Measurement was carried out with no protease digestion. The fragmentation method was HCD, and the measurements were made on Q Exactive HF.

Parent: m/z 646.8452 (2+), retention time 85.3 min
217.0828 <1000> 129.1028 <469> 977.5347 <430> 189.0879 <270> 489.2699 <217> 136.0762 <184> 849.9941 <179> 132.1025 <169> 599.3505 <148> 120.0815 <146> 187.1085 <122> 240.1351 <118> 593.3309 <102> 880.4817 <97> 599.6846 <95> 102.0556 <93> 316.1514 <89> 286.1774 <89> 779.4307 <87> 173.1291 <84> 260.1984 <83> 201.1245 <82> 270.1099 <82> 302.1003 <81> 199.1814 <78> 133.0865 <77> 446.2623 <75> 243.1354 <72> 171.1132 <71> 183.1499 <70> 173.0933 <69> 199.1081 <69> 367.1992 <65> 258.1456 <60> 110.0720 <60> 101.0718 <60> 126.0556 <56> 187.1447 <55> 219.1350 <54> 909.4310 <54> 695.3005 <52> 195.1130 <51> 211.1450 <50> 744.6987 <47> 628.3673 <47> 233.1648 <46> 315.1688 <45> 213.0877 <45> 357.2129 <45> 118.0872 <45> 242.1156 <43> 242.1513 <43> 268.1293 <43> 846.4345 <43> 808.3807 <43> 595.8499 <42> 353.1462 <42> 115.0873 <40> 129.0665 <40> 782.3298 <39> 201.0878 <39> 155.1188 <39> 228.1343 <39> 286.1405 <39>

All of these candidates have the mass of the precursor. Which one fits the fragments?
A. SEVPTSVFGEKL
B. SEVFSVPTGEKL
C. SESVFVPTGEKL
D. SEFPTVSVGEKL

SEVPTSVFGEKL (A). Tally of matched b and y ions: 10 for A, 7 for B, 4 for C and 4 for D.

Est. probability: 99%
Matched peaks: 102.0556 (Imm-E), 120.0815 (Imm-F), 132.1025 (y1), 171.1132 (PT-CO internal), 187.1085 (SV internal), 189.0879 (a2), 199.1081 (PT internal), 217.0828 (b2), 240.1351 (EK-H2O internal), 258.1456 (EK internal), 260.1984 (y2), 268.1293 (PTS-H2O internal), 286.1405 (PTS internal), 315.1688 (GEK internal), 316.1514 (b3), 446.2623 (y4), 489.2699 (y9 2+), 593.3309 (y5), 779.4307 (y7), 880.4817 (y8), 977.5347 (y9)